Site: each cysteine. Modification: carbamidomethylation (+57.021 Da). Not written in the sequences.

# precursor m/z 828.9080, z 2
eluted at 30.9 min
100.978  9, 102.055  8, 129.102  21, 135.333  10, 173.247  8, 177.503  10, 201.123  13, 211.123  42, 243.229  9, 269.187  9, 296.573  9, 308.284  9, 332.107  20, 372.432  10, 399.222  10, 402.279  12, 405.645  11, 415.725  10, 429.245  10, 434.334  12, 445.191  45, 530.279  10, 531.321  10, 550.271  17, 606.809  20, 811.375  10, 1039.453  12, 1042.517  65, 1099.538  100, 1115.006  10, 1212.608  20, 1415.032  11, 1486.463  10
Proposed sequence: LSEDLGPDPSDEKVR, 0.99
Calculated monoisotopic mass: 1655.8002 Da; Matched intensity: 58%; Cleavages seen: 7 of 14; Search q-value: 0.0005; Order not fixed by the main ion series: L1-S2, E3-D4, P7-D8, P9-D11, K13-R15
Peaks accounted for:
ion	m/z
y10	1099.538
y9	1042.517
b4	445.191
internal SED	332.107
y11(2+)	606.809
y11	1212.608
y10(2+)	550.271
b2	201.123
y3	402.279
y7(2+)	415.725
y4	531.321
E immonium	102.055

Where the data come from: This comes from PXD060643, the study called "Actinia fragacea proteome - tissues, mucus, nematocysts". The sample originates from Actinia fragacea. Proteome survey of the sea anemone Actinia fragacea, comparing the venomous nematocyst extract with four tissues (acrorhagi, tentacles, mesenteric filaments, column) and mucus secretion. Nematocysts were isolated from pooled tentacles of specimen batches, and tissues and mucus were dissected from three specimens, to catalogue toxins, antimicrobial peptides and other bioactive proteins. Recorded for this sample: material: nematocysts; extract: SDT buffer protein extract, trypsin digest. Proteins were proteolysed with trypsin. Instrument for these spectra: Q Exactive HF.